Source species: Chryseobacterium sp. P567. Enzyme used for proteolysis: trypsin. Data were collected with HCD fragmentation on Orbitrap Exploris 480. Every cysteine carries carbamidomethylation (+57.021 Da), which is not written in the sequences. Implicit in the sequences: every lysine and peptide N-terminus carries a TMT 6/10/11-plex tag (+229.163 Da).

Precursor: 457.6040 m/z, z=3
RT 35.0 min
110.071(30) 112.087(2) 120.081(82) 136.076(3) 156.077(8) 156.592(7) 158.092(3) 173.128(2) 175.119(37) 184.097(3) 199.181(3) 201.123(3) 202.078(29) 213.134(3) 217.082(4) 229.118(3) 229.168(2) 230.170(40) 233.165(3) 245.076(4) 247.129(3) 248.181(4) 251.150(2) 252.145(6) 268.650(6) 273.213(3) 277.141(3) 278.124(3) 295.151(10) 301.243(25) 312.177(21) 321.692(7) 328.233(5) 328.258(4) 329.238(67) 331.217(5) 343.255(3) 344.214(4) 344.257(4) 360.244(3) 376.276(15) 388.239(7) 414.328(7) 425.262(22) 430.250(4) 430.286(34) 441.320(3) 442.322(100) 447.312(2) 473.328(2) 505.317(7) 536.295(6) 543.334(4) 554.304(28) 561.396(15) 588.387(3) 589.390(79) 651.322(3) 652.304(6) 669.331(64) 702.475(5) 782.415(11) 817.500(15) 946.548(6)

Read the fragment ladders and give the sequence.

Charge 3+ and m/z 457.6040 put the neutral mass of the precursor at 1369.790 Da.

y series, read from the C-terminus, starting from water plus a proton (19.018):
y1 175.119: +156.101 = R
y2 312.177: +137.058 = H
y3 425.262: +113.085 = L/I
y4 554.304: +129.042 = E
y5 669.331: +115.027 = D
y6 782.415: +113.084 = L/I
Spacing between the final y ion and MH+: 588.38 = residues left unassigned

b series, read from the N-terminus, beginning at a proton (1.007):
b1 329.238: +328.231 = V with the terminal +229.16
b2 442.322: +113.084 = L/I
b3 589.390: +147.068 = F
b4 702.475: +113.085 = L/I
b5 817.500: +115.025 = D
b6 946.548: +129.048 = E
End of the b ladder to MH+ - H2O: 406.24 = residues left unassigned

The matching peptide is VLFIDEIHR; 1369.792 Da is its calculated mass. These steps cannot tell L from I.

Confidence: confident, 99%
Fragment matches: 442.322 [b2] | 120.081 [F immonium] | 589.390 [b3] | 329.238 [b1] | 669.331 [y5] | 230.170 [intact tag] | 175.119 [y1] | 110.071 [H immonium] | 554.304 [y4] | 301.243 [a1] | 425.262 [y3] | 312.177 [y2] | 561.396 [a3] | 817.500 [b5] | 782.415 [y6] | 295.151 [y2-NH3] | 414.328 [a2] | 156.592 [y2++] | 536.295 [y4-H2O] | 652.304 [y5-NH3] | 946.548 [b6] | 268.650 [y4-H2O++] | 702.475 [b4] | 245.076 [internal-DE] | 217.082 [internal-DE-CO] | 229.118 [internal-ID] | 158.092 [y1-NH3] | 213.134 [y3++] | 651.322 [y5-H2O] | 201.123 [internal-ID-CO] | 251.150 [internal-IH] | 112.087 [R-NH3 immonium]